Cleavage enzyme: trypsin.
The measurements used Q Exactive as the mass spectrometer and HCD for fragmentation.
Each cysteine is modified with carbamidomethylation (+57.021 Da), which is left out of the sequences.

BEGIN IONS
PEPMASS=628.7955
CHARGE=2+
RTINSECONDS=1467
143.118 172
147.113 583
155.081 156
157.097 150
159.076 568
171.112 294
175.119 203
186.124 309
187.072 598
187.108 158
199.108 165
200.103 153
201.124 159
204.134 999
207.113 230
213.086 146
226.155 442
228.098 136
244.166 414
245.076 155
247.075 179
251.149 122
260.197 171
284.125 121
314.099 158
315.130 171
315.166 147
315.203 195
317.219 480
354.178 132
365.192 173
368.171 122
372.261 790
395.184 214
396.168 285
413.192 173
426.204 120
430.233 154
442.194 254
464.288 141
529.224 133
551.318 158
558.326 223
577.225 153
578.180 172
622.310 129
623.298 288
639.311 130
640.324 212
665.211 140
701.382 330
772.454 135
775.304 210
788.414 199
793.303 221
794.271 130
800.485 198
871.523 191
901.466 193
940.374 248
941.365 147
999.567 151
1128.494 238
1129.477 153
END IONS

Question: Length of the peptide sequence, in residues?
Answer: Number of residues: 11.

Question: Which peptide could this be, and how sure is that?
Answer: KSDMDESFIGK, probability 0.99

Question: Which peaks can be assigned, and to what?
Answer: 147.113 -> y1+, 186.124 -> y2-H2O+, 187.108 -> y2-NH3+, 199.108 -> b2-NH3+, 204.134 -> y2+, 317.219 -> y3+, 464.288 -> y4+, 551.318 -> y5+, 577.225 -> b5+, 793.303 -> b7+, 940.374 -> b8+, 1128.494 -> y10+

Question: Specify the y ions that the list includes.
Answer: y1, y2, y3, y4, y5 and y10.

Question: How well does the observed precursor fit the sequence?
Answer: The deviation from the calculated m/z of 628.7950 is +0.8 ppm.

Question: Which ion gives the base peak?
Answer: You are looking at y2+ at m/z 204.134, which corresponds to the last 2 residues (GK), charge 1+.

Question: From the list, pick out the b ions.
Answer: b5, b7 and b8.